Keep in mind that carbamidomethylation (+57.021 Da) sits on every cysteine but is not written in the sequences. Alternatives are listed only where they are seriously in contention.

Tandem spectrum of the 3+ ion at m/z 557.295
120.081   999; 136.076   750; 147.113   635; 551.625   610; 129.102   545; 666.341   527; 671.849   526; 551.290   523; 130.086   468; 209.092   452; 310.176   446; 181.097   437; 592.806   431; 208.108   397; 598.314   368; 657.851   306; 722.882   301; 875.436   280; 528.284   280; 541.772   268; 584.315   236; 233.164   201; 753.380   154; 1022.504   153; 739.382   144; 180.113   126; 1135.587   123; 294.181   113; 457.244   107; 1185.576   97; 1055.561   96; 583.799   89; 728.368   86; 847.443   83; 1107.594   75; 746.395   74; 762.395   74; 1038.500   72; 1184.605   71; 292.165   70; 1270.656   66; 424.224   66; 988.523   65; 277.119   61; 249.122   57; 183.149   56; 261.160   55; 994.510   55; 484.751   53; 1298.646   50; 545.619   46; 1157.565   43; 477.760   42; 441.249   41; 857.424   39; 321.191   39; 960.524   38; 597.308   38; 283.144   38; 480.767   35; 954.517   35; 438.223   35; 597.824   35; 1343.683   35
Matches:
1) QPLFETNRNLFYK (prob. 0.99)
Chemical formula: C78H116N20O21 | Calculated monoisotopic mass: 1668.8624 Da | Cleavages seen: 8 of 12 | Residues the ladder does not order: Q1-P2, N7-L10
Peak annotations:
  120.08 immonium F
  129.10 y1-H2O
  130.09 y1-NH3
  136.08 immonium Y
  147.11 y1
  208.11 b2-H2O
  209.09 b2-NH3
  233.16 int LF-CO
  249.12 int FE-CO
  261.16 int LF
  277.12 int FE
  292.17 y2-H2O
  310.18 y2
  321.19 b3-H2O
  424.22 int LFY
  457.24 y3
  477.76 y7^2
  484.75 b8-H2O^2
  528.28 y8^2
  541.77 b9-H2O^2
  551.29 p-H2O^3
  551.63 p-H2O^3+i
  583.80 y9-H2O^2
  592.81 y9^2
  597.31 b5-H2O
  598.31 b10-H2O^2
  666.34 y10^2
  671.85 b11-H2O^2
  722.88 y11^2
  753.38 b12-H2O^2
  954.52 y7
  1055.56 y8
  1184.61 y9
  1343.68 b11-NH3

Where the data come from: Protein cleavage by trypsin. Recorded with HCD fragmentation (instrument: Orbitrap Exploris 480).